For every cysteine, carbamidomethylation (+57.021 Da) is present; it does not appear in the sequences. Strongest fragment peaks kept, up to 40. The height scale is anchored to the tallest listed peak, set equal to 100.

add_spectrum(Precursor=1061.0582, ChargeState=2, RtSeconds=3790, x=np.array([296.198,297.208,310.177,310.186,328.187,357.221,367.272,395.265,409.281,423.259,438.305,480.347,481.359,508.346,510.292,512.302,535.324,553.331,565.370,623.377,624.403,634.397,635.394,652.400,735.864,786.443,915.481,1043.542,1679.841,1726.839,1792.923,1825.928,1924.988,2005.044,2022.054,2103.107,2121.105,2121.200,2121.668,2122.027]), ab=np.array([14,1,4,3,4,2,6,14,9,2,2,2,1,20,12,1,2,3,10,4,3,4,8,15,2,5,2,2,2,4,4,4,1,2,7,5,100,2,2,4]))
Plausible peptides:
1. VPVVLGSPDDVKEYISIYK [90%]
Mods: none | Monoisotopic mass: 2120.1405 Da | Bonds covered: 12 of 18 | Neutral mass: 2120.102 Da
Explained peaks:
310.177  y2
423.259  y3
510.292  y4
623.377  y5
786.443  y6
915.481  y7
1825.928  y16
2022.054  y18
296.198  b3
395.265  b4
508.346  b5
565.370  b6
652.400  b7
2005.044  y18-NH3
634.397  b7-H2O
367.272  a4
624.403  a7
409.281  internal-PVVL
553.331  internal-PVVLGS

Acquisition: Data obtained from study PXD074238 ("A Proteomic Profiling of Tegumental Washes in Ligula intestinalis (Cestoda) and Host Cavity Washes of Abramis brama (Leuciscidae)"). Experimental condition: extract: PBS wash with protease inhibitors. The proteins were cleaved with trypsin. Instrument used: timsTOF Pro.